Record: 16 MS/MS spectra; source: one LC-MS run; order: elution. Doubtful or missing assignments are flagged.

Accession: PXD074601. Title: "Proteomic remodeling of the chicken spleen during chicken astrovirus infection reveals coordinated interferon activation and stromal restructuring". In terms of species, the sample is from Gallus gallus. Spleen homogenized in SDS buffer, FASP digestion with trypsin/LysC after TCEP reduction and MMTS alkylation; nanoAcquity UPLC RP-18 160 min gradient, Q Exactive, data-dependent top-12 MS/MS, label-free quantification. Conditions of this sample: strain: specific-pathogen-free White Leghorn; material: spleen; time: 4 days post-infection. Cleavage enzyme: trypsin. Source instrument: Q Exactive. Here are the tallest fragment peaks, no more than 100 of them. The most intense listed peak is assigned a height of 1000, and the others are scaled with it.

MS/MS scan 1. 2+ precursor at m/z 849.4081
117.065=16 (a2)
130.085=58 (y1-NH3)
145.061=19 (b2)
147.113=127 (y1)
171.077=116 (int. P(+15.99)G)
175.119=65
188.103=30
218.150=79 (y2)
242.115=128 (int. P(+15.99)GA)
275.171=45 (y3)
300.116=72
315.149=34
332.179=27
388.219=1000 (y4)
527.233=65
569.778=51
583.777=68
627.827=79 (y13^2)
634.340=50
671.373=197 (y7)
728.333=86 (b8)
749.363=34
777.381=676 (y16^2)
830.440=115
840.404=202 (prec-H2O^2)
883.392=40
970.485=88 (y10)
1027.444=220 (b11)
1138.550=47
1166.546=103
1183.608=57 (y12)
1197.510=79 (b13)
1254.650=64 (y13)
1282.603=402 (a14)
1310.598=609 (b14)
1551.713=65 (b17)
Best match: GSP(+15.99)GEAGRP(+15.99)GEP(+15.99)GLP(+15.99)GAK
Assignment confidence: 0.65
Other possibilities: none of these, 0.35

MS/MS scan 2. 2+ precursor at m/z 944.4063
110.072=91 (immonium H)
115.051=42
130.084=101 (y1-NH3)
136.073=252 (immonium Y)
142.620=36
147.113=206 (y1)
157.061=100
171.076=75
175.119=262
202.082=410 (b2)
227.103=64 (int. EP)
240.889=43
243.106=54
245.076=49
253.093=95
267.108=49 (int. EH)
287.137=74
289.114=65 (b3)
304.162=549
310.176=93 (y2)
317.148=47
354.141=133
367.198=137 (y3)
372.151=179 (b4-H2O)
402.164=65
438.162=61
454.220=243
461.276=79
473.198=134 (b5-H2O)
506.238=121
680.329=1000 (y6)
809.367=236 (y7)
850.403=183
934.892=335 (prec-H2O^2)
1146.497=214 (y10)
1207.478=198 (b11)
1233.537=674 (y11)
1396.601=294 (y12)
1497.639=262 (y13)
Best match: NSSTTYSAEHEPESGYK selected as M+1
Assignment confidence: 0.99
Other possibilities: none close

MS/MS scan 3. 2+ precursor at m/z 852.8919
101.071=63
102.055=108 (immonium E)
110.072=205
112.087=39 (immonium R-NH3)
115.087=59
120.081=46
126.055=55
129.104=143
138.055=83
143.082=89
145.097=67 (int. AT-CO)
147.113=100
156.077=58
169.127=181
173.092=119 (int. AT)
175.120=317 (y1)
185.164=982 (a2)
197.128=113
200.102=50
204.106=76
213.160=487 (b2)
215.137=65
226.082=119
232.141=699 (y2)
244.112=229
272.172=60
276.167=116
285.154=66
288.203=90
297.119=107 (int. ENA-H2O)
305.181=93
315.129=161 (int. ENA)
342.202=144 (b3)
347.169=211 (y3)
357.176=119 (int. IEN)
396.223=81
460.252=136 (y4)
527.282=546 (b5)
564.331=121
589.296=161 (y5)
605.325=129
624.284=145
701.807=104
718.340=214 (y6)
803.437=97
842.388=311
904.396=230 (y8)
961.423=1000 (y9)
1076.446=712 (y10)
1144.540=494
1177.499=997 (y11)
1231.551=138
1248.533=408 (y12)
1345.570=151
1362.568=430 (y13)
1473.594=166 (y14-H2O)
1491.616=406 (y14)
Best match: VIENATDGGEEEIDGR selected as M+1
Assignment confidence: 0.99
Other possibilities: none close

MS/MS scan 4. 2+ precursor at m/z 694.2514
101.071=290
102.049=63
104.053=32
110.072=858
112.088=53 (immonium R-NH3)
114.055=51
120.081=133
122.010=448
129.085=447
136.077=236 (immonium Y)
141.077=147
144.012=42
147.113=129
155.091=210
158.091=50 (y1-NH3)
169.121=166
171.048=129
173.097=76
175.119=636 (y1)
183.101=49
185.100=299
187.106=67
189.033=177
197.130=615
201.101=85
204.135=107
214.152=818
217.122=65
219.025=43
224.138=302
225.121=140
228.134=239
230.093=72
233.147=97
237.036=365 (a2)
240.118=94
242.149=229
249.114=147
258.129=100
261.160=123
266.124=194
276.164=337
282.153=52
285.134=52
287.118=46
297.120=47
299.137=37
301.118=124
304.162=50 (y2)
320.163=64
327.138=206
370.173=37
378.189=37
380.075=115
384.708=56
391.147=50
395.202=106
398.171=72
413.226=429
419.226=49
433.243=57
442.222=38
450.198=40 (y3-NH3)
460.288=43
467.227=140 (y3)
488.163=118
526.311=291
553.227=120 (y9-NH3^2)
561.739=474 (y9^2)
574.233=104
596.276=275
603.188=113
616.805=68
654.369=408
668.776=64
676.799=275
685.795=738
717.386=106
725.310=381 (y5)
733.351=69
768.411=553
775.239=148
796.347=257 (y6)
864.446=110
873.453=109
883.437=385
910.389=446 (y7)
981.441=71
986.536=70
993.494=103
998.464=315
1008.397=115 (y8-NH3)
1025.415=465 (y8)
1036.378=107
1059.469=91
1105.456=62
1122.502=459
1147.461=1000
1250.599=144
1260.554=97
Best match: DC(+45.99)PDNAEEYER selected as M+1
Assignment confidence: 0.99
Other possibilities: none close

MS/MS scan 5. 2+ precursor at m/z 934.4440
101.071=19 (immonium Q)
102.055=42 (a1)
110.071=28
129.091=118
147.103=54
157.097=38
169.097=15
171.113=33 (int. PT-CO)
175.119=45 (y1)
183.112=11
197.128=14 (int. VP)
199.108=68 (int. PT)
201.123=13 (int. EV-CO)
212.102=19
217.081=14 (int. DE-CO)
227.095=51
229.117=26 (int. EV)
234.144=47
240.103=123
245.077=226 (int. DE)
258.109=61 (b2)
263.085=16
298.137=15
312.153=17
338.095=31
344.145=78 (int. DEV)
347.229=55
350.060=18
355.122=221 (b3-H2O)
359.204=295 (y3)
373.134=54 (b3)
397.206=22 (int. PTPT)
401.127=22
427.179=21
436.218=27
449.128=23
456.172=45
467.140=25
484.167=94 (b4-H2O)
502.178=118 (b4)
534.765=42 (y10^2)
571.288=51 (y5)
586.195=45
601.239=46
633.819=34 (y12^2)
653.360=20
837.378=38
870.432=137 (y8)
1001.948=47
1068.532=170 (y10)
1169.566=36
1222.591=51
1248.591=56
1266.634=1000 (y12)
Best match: EQDEVPTPTPTTPDPSR selected as M+1
Assignment confidence: 0.99
Other possibilities: none close

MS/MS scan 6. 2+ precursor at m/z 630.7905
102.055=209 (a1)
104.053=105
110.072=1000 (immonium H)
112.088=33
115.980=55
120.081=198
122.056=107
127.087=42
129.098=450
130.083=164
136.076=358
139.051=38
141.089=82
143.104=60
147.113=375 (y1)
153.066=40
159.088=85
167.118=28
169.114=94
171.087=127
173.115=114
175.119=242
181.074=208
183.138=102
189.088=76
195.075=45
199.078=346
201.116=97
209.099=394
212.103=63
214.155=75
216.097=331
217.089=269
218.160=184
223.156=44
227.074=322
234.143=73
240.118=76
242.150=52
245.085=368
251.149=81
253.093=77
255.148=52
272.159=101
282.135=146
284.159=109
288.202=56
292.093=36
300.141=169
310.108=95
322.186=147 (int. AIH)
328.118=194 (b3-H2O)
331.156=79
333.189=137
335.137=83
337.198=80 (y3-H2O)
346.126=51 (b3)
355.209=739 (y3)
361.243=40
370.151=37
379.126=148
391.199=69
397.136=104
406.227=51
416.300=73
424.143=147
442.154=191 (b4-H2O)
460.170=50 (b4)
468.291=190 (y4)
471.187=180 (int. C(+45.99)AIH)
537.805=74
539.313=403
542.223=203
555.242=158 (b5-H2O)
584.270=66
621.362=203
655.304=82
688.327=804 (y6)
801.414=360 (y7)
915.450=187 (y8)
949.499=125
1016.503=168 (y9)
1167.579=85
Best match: EDTNLC(+45.99)AIHAK
Assignment confidence: 0.99
Other possibilities: none close

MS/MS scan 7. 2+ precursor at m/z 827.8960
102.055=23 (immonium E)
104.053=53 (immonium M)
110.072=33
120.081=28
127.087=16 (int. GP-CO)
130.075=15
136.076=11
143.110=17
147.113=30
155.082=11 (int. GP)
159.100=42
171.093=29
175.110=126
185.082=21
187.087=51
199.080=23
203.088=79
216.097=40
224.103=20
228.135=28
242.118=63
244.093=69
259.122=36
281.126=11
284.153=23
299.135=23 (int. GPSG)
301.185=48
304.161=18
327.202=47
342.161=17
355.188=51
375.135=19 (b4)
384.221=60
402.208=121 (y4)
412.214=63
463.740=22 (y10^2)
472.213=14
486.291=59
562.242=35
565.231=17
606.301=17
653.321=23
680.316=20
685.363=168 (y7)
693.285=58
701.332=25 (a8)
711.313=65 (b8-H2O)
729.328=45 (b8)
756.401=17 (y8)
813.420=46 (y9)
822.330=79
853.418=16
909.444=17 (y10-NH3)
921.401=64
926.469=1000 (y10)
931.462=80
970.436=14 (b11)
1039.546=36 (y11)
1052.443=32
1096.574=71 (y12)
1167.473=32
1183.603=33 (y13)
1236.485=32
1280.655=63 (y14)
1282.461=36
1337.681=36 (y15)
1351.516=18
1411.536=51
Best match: GEMGPSGIP(+15.99)GAP(+15.99)GLP(+15.99)GGR
Assignment confidence: 0.75
Other possibilities: none of these, 0.25

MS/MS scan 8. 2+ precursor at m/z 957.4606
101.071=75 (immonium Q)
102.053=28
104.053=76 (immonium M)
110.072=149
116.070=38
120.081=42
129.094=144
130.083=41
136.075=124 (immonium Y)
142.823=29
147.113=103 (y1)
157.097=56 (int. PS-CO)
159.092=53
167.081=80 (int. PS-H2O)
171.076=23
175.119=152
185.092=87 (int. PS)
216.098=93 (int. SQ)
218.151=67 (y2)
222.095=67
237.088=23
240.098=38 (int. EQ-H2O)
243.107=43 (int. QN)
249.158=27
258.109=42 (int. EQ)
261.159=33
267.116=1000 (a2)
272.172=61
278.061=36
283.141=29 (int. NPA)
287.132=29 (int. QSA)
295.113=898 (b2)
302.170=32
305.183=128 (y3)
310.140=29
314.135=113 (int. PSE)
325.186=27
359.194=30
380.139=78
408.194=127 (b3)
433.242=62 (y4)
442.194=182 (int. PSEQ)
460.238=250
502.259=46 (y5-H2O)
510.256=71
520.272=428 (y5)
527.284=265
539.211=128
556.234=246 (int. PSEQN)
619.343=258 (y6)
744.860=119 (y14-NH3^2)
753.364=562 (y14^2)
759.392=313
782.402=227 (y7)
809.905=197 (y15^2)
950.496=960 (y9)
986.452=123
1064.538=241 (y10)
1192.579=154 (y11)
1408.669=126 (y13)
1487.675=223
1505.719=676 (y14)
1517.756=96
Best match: MYLPSEQNPAYVSQSAK selected as M+1
Assignment confidence: 0.99
Other possibilities: none close

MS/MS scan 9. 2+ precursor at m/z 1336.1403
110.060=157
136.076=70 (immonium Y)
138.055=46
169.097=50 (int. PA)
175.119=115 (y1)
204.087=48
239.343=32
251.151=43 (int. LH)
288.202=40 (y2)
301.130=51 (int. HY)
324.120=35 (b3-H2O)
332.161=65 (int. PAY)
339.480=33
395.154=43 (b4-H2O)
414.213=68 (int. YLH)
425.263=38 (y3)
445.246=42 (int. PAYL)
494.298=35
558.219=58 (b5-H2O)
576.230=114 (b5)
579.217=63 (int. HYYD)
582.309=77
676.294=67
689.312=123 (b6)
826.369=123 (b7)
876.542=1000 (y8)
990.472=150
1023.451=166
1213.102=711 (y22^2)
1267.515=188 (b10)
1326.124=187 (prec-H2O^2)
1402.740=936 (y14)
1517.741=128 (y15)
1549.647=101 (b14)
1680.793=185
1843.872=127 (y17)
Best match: EDPAYLHYYDPAGGEDPLGAIHLR selected as M+2
Assignment confidence: 0.90
Other possibilities: none close

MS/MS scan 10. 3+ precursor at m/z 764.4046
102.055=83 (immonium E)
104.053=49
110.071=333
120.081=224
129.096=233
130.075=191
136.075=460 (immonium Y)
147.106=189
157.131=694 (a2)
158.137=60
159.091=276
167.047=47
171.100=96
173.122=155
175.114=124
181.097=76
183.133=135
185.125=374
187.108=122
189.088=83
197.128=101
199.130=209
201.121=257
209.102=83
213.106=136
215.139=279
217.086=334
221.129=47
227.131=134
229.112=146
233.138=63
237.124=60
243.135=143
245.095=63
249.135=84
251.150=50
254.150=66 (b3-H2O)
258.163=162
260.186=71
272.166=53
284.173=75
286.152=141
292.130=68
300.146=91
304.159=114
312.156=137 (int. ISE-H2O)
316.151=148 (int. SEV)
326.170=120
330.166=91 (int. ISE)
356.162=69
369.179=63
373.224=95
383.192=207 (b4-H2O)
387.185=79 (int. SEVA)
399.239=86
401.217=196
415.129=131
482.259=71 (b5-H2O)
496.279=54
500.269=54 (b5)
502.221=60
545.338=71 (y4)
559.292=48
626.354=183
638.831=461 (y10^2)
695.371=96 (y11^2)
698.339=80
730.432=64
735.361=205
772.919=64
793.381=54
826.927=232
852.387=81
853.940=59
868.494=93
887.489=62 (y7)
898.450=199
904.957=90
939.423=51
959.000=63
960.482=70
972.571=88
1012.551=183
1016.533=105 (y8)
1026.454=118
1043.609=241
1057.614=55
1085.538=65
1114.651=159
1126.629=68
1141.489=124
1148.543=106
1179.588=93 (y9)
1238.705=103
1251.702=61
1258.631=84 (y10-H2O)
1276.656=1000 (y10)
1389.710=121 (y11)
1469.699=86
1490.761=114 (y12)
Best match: AISEVADLTLPYENLDEIRK selected as M+2
Assignment confidence: 0.90
Other possibilities: none close

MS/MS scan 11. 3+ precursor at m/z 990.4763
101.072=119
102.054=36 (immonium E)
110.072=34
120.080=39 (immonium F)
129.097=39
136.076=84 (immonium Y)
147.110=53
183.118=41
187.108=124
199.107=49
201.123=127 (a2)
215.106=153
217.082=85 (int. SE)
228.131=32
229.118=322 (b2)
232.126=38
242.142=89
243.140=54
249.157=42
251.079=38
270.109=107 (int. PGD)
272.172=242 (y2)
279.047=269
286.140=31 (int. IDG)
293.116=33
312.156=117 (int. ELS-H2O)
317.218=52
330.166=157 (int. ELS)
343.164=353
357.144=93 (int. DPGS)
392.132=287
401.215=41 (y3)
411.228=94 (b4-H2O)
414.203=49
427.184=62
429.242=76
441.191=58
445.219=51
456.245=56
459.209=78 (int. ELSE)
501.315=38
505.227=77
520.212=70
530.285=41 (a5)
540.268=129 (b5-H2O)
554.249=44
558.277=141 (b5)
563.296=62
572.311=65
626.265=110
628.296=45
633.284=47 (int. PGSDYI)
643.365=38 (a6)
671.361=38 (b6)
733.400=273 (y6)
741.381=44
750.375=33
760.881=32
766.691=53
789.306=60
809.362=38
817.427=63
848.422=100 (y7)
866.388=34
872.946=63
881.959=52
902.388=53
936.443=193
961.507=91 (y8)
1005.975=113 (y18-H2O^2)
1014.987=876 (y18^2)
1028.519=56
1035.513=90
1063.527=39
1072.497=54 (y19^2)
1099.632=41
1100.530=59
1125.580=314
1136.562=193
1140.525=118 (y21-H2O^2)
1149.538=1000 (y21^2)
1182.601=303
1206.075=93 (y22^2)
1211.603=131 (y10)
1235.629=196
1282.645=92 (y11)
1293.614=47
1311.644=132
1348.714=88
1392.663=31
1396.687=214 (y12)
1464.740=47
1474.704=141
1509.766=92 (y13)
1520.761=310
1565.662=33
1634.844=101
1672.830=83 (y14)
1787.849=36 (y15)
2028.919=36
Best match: VELSEIPGDPGSDYINASYIDGFKEPR selected as M+1
Assignment confidence: 0.99
Other possibilities: none close

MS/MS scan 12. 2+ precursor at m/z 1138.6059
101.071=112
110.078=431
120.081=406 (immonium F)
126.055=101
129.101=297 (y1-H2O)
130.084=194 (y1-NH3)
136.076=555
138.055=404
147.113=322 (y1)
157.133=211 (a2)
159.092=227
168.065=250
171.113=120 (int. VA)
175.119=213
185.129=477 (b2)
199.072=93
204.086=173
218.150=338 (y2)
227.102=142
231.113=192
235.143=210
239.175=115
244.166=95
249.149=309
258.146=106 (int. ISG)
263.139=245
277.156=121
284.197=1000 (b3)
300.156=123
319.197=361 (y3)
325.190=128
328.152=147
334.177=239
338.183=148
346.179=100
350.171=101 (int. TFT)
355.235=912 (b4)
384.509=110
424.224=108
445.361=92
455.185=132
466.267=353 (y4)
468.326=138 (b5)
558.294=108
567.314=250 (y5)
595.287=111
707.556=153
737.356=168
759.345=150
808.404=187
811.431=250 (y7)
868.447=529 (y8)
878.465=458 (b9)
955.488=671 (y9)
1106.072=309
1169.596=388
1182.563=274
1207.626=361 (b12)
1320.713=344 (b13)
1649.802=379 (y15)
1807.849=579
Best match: ALVAIGTHDLDTISGPFTFTAK selected as M+1
Assignment confidence: 0.99
Other possibilities: none close

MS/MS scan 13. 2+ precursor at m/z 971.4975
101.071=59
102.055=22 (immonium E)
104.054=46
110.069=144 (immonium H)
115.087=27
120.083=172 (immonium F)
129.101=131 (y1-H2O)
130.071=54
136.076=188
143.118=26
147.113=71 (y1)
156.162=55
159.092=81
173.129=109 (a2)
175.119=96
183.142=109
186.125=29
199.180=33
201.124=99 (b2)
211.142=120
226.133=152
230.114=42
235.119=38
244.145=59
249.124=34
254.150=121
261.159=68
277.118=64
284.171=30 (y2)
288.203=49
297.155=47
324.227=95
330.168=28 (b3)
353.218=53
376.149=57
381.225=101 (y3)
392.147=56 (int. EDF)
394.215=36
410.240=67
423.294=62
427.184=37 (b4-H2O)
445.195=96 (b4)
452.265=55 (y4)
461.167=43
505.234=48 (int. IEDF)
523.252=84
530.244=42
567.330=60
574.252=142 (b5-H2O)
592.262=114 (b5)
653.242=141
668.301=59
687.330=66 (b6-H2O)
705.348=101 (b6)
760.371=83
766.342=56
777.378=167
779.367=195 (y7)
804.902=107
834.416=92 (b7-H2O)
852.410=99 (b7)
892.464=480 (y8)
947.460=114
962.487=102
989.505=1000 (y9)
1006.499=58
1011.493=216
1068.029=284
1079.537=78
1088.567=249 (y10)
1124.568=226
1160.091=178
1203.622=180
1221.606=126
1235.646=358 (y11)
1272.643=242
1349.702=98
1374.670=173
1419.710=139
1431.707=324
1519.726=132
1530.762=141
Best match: SIEDFIFVPLPDDAPHK selected as M+2
Assignment confidence: 0.99
Other possibilities: none close

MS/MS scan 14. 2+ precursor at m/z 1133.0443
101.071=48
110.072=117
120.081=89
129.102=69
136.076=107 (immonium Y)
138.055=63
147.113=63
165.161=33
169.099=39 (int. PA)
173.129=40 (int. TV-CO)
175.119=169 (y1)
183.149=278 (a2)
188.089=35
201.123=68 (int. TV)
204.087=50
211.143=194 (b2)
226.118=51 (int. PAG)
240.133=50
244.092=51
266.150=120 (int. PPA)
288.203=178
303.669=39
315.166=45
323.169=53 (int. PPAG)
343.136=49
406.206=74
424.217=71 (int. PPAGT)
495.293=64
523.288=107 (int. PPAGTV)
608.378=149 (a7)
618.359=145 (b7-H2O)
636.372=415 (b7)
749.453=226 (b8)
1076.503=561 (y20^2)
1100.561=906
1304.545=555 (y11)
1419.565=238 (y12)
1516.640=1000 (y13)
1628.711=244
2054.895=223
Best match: LPPAGTVLPN(+0.98)GYPC(+45.99)YLSGWGR
Assignment confidence: 0.90
Other possibilities: none close

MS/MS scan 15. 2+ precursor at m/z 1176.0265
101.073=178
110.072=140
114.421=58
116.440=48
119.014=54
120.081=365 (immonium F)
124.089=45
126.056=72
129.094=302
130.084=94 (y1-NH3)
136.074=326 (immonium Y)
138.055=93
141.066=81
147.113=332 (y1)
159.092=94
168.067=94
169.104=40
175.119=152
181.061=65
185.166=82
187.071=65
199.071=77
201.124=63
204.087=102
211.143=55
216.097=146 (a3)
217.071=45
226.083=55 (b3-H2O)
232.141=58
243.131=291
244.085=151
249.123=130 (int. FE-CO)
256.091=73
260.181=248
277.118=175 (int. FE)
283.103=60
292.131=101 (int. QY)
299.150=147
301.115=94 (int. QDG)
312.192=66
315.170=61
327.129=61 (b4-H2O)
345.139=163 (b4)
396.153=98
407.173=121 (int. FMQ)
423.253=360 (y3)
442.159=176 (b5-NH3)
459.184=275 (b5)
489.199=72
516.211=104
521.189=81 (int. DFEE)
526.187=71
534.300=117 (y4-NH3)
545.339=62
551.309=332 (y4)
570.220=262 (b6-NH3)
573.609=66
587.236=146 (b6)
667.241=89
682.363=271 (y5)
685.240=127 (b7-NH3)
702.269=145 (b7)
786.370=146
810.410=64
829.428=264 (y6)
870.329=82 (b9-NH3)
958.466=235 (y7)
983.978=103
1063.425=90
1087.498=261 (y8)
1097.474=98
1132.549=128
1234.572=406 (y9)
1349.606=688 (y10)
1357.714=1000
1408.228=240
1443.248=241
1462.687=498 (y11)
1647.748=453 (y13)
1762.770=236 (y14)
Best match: AGDTNQDGQLDFEEFMQYLK selected as M+2
Assignment confidence: 0.99
Other possibilities: none close

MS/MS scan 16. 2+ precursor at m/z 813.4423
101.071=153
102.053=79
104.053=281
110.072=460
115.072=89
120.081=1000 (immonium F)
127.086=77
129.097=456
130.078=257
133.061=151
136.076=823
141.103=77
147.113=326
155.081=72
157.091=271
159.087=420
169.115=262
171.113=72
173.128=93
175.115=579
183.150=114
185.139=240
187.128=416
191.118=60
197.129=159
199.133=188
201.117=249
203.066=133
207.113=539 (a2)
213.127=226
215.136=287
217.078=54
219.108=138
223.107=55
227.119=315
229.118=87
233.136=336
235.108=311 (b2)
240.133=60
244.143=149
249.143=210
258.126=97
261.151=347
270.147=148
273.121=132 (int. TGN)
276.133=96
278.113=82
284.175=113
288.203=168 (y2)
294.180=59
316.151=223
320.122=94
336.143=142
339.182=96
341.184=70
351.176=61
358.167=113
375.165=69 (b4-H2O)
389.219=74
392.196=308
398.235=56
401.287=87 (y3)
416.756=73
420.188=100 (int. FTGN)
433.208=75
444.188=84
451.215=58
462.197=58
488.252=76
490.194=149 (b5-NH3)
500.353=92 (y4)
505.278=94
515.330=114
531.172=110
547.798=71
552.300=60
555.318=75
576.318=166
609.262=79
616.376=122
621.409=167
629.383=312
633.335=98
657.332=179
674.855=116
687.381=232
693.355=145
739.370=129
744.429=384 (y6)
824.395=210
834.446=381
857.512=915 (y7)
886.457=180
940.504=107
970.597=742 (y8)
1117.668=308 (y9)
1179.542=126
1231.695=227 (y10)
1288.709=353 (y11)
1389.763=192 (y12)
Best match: SFTGNFIIDEVLLR selected as M+2
Assignment confidence: 0.99
Other possibilities: none close